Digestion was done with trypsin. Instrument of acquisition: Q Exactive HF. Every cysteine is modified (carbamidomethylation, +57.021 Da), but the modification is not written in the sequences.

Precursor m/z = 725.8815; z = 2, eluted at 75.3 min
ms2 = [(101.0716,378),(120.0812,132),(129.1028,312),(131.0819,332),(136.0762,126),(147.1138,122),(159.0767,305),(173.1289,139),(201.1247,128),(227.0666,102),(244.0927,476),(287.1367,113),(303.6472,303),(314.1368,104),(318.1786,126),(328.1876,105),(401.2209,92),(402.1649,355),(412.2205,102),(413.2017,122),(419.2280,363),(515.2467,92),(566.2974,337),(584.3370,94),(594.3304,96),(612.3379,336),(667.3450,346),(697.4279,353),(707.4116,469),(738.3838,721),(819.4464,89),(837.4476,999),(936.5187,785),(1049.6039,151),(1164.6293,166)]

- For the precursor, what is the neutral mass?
  First m/z − 1.00728, then × 2: 1449.748 Da.

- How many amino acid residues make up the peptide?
  Residues: 14.

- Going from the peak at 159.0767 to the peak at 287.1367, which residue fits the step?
  Spacing 128.0600 -> glutamine (Q), residue mass 128.0586.

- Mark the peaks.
  147.1138 (y_1 +K), 318.1786 (y_3 +GN), 419.2280 (y_4 +T), 566.2974 (y_5 +F), 667.3450 (y_6 +T), 738.3838 (y_7 +A), 837.4476 (y_8 +V), 936.5187 (y_9 +V), 1049.6039 (y_10 +L), 1164.6293 (y_11 +D), 159.0767 (b_2 +SA), 287.1367 (b_3 +Q), 402.1649 (b_4 +D), 515.2467 (b_5 +L), 129.1028 (y_1-H2O), 401.2209 (y_4-H2O), 819.4464 (y_8-H2O), 131.0819 (a_2), 244.0927 (int(QD)), 328.1876 (int(DLV)), 101.0716 (Imm-Q), 120.0812 (Imm-F)

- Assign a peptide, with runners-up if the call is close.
  1) SAQDLVVATFTGNK - 99%

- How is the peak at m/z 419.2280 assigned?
  Ion: y_4. m/z: 419.2280. Corresponds to the last 4 residues (TGNK), charge 1+.

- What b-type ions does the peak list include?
  b2, b3, b4 and b5.

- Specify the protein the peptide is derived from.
  Nucleoid-associated protein SMU_394c (SMU_394c, Q8DVS3), residues 34 to 47.